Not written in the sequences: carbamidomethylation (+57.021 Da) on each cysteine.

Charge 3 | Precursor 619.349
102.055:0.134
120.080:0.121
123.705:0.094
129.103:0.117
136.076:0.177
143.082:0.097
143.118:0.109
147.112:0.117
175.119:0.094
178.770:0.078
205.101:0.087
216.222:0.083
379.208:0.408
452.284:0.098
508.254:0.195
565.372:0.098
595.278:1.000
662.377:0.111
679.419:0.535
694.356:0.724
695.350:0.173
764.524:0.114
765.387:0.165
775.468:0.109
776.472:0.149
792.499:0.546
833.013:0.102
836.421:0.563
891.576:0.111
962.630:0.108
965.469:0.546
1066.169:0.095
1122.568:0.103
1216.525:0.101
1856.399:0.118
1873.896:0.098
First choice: LPLGLANLVEAAVSEGFR (99%)
PTMs: none | Chemical formula: C84H138N22O25 | Share of listed intensity explained: 74% | Bonds covered: 11 of 17 | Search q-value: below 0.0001 | Observed mass: 1855.025 Da | Residues whose order the peaks leave open: L1-A6, G16-F17
Fragment annotation:
* 102.055 = imm. E
* 120.080 = imm. F
* 143.082 = int AA
* 175.119 = y(1)
* 379.208 = y(3)
* 452.284 = int PLGLA
* 508.254 = y(4)
* 565.372 = b(6)
* 595.278 = y(5)
* 662.377 = b(7)-NH3
* 679.419 = b(7)
* 694.356 = y(6)
* 765.387 = y(7)
* 775.468 = b(8)-NH3
* 792.499 = b(8)
* 836.421 = y(8)
* 891.576 = b(9)
* 965.469 = y(9)

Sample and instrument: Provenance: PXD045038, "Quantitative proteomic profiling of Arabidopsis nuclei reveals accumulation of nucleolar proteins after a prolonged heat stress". Organism of origin: Arabidopsis thaliana. The sample: strain: Col-0; material: seedling nuclei; time: 15-day-old seedlings; medium: MS medium with 1% sucrose; extract: nuclear protein extract. Protease for the digest: trypsin. These spectra were measured on Q Exactive Plus.